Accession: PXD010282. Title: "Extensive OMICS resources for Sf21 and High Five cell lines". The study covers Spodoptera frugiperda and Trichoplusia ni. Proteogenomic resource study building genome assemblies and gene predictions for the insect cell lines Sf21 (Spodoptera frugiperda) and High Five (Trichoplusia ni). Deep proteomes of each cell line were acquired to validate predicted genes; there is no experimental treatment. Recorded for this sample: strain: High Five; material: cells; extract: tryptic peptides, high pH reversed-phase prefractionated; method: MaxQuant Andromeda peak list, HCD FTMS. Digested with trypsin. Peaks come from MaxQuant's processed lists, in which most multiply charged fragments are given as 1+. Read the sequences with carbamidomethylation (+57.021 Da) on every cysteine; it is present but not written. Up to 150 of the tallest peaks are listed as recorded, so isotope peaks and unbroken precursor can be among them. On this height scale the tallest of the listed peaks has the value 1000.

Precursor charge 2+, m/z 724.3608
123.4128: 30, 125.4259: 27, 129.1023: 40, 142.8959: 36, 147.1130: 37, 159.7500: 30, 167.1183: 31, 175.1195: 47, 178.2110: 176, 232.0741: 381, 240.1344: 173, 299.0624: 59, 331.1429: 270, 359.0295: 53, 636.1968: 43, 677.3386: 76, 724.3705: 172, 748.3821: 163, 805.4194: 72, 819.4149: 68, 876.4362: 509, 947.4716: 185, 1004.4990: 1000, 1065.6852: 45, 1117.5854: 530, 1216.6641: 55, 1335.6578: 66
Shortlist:
- ACVIGAGAAGLCTAR | high, 99%
PTMs: only the fixed ones
Formula: C58H102N20O19S2
Calculated monoisotopic mass: 1446.7072 Da
Backbone bonds with an ion: 9 of 14
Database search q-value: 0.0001
Neutral mass: 1446.707 Da
Order not fixed by the main ion series: A1-C2, G10-A14
Peak assignments:
1004.4990,y11
1117.5854,y12
876.4362,y9
232.0741,b2
331.1429,b3
947.4716,y10
748.3821,y7
677.3386,y6
819.4149,y8
1216.6641,y13
175.1195,y1